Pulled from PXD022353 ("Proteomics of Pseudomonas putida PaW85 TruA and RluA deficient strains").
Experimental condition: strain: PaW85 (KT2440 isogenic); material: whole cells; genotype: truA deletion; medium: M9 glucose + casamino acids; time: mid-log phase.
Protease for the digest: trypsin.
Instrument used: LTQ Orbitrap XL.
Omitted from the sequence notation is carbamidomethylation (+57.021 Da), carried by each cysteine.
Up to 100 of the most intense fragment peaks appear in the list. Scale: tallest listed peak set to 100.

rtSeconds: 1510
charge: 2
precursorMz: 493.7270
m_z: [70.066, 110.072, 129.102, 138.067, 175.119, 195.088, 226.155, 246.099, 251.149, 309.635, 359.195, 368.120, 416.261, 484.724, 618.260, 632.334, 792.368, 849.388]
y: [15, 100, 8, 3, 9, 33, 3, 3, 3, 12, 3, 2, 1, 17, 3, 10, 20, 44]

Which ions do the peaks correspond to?
110.072 = H immonium, 849.388 = y8, 195.088 = b2, 792.368 = y7, 484.724 = precursor-18^2+, 632.334 = y6, 175.119 = y1, 416.261 = y4

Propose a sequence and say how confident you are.
HGCSEAVAR
Estimated probability: 0.99

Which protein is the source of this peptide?
Delta(1)-pyrroline-2-carboxylate/Delta(1)-piperideine-2-carboxylate reductase (dpkA, Q5FB93), residues 28 to 36; it is shared, with other genes numbering 6.

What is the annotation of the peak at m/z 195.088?
It is b2 at m/z 195.088: the first 2 residues (HG), charge 1+.

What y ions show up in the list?
y1, y4, y6, y7 and y8.

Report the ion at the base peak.
At m/z 110.072 the ion is H immonium, which denotes the immonium ion of histidine.